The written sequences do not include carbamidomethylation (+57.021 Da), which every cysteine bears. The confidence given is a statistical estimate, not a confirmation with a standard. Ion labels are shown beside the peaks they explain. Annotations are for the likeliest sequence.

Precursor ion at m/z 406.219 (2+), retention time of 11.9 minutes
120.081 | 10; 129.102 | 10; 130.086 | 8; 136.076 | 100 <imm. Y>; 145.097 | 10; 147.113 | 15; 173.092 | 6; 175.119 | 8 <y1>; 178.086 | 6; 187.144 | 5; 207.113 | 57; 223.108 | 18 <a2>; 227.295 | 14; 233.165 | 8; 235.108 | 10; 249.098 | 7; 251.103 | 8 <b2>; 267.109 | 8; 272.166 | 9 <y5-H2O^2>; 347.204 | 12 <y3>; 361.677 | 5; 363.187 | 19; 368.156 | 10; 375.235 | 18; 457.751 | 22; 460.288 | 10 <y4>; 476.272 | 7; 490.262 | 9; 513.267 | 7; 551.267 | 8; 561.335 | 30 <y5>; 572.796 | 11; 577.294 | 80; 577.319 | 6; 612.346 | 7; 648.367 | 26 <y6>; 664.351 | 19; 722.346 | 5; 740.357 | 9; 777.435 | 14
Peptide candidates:
  YSTLTAR [secure, 99%]
Modifications: none | Formula: C35H58N10O12 | Calculated monoisotopic mass: 810.4236 Da | Share of listed intensity explained: 34% | Cleavages seen: 5 of 6 | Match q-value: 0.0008 | Protein match: LIM and cysteine-rich domains protein 1 (LMCD1, Q9NZU5) | Taxon: Homo sapiens | Neutral mass: 810.423 Da

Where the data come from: The biological material was derived from Homo sapiens. Proteolysis: trypsin. Instrument and fragmentation method: Orbitrap Exploris 480, HCD.